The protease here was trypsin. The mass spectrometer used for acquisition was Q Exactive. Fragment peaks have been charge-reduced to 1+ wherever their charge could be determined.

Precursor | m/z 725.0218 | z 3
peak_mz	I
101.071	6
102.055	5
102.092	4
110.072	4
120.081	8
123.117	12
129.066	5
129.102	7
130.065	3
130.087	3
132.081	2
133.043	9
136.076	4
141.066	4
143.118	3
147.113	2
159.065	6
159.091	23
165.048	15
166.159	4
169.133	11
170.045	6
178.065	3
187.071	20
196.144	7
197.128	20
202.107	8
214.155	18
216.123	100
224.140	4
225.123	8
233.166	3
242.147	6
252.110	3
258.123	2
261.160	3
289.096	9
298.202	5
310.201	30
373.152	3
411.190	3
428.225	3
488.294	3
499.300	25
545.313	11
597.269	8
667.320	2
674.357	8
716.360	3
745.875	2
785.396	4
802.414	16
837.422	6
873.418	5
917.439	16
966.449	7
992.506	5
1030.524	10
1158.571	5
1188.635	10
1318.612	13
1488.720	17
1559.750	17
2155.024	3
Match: QLGEWAGLC(cam)QLDQEGNARK
Est. probability: 0.99
Chemical formula: C91H145N29O31S | Theoretical neutral mass: 2172.0382 Da | Intensity explained: 42% | Cleavages seen: 14 of 18 | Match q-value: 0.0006 | Protein match: 40S ribosomal protein S12 (DASC09_016530, A0AAV5QHS4) | Residues: 96-114
Labelled peaks: {"101.071": "a(1)", "102.055": "immonium E", "129.102": "y(1)-H2O", "130.087": "y(1)-NH3", "133.043": "immonium C(cam)", "147.113": "y(1)", "159.091": "immonium W", "214.155": "a(2)", "224.140": "b(2)-H2O", "225.123": "b(2)-NH3", "242.147": "b(2)", "373.152": "int. GEW", "411.190": "b(4)-NH3", "428.225": "int. WAGL", "488.294": "y(4)", "545.313": "y(5)", "597.269": "b(5)-NH3", "667.320": "b(6)-H2O", "674.357": "y(6)", "716.360": "y(12)^2", "785.396": "y(7)-NH3", "802.414": "y(7)", "837.422": "b(8)-H2O", "873.418": "y(15)^2", "917.439": "y(8)", "966.449": "y(17)^2", "1030.524": "y(9)", "1158.571": "y(10)", "1318.612": "y(11)", "1488.720": "y(13)", "1559.750": "y(14)"}